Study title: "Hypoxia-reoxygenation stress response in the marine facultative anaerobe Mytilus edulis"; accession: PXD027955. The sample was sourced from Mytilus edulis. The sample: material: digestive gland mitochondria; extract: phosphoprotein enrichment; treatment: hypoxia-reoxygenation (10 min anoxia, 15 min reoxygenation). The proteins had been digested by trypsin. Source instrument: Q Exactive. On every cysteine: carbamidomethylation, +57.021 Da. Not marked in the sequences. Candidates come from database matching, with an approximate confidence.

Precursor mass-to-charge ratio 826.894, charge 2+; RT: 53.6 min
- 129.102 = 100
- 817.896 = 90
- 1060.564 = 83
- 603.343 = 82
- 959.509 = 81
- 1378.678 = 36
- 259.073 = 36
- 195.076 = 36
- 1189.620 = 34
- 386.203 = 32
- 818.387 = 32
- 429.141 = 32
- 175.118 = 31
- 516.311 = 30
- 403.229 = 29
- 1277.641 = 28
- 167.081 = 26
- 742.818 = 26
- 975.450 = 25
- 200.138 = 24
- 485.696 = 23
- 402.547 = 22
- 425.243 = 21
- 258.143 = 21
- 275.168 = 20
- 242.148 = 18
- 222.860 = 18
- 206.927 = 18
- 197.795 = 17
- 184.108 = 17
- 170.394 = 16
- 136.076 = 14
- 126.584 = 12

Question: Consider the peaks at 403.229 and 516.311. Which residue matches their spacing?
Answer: Gap 113.082: leucine or isoleucine (L/I), residue mass 113.084.

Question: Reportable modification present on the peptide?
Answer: Yes, it is modified: oxidation on M2.

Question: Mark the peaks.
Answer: y2 +QK 275.17 | y3 +Q 403.23 | y4 +L 516.31 | y5 +S 603.34 | y8 +DLQ 959.51 | y9 +T 1060.56 | y1-H2O 129.10 | y2-NH3 258.14 | y3-NH3 386.20 | b2-NH3 259.07 | prec-H2O(2+) 817.90 | prec-NH3(2+) 818.39 | internal LQ 242.15

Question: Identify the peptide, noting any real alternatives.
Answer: QM(ox)TSETDLQSLQQK (0.99)